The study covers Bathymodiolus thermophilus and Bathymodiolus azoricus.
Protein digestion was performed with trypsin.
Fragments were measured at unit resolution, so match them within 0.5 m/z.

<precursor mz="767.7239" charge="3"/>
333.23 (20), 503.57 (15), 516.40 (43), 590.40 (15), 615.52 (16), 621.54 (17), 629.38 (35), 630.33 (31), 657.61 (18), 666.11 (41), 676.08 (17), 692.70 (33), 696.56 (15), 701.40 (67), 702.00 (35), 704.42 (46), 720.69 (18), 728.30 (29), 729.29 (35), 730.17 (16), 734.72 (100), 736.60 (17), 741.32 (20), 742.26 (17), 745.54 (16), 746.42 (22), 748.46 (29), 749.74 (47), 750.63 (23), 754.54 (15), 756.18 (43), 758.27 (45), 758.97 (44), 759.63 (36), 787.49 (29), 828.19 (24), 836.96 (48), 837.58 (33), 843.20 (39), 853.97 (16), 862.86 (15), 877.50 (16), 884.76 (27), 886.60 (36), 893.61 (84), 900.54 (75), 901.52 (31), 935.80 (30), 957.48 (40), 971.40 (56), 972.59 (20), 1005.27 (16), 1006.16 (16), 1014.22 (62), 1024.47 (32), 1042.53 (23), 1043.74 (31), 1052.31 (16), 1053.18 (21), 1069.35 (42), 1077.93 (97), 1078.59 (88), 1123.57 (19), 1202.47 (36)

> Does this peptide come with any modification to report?
Yes, as follows: oxidation on M11.

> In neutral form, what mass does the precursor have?
2300.150 Da, from (m/z − 1.00728) × 3.

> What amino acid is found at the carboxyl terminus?
Lysine, i.e. K.

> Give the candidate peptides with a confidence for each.
  IAHLDVAYDNM[Oxidation]AAGDVIQLQK (98%)

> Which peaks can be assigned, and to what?
516.40 y4 | 629.38 y5 | 666.11 b12^2+ | 701.40 b13^2+ | 728.30 y6 | 787.49 b15^2+ | 836.96 b16^2+ | 893.61 b17^2+ | 900.54 y8 | 901.52 y8 iso1 | 957.48 b18^2+ | 971.40 y9 | 972.59 y9 iso1 | 1014.22 b19^2+ | 1042.53 y10 | 1077.93 b20^2+

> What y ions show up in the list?
y4, y5, y6, y8, y9 and y10.

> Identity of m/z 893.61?
The m/z 893.61 peak is b17^2+, meaning the first 17 residues (IAHLDVAYDNMAAGDVI), charge 2+.